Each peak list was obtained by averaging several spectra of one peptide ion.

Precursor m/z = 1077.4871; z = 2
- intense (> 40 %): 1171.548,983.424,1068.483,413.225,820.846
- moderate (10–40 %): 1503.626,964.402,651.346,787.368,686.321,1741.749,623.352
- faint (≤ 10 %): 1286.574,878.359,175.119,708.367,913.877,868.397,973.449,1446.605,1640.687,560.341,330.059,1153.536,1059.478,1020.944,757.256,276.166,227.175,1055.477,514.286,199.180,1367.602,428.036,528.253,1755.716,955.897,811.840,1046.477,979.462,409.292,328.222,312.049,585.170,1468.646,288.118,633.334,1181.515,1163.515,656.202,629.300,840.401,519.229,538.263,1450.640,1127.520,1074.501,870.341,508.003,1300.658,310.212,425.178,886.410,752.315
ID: ILTADHGC(+57.02)DPTWTGTDHTR
Probability: 99%
PTMs: carbamidomethylation on C8; Calculated monoisotopic mass: 2152.9596 Da; Bond coverage: 18 of 18; Order taken from the database: none
Annotated peaks: 1171.548: y10, 983.424: b9, 1068.483: parent-18^2+, 413.225: y3, 820.846: y14^2+, 1503.626: y13, 964.402: y17^2+, 651.346: b6, 787.368: y7, 686.321: y6, 1741.749: b16, 623.352: a6, 1286.574: y11, 878.359: y15^2+, 175.119: y1, 708.367: b7, 913.877: y16^2+, 868.397: b8, 973.449: y8, 1446.605: y12, 1640.687: y14, 1153.536: y10-18, 1020.944: y18^2+, 276.166: y2, 227.175: b2, 514.286: b5, 199.180: a2, 1367.602: b12, 528.253: y4, 1755.716: y15, 955.897: y17-17^2+, 811.840: y14-18^2+, 328.222: b3, 1468.646: b13, 288.118: int TAD, 633.334: b6-18, 1181.515: b11, 1163.515: b11-18, 629.300: y5, 840.401: a8, 1450.640: b13-18, 1074.501: y9, 310.212: b3-18, 425.178: int TADH, 752.315: y13^2+

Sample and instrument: Origin (species): Escherichia coli. Which fragmentation method? HCD.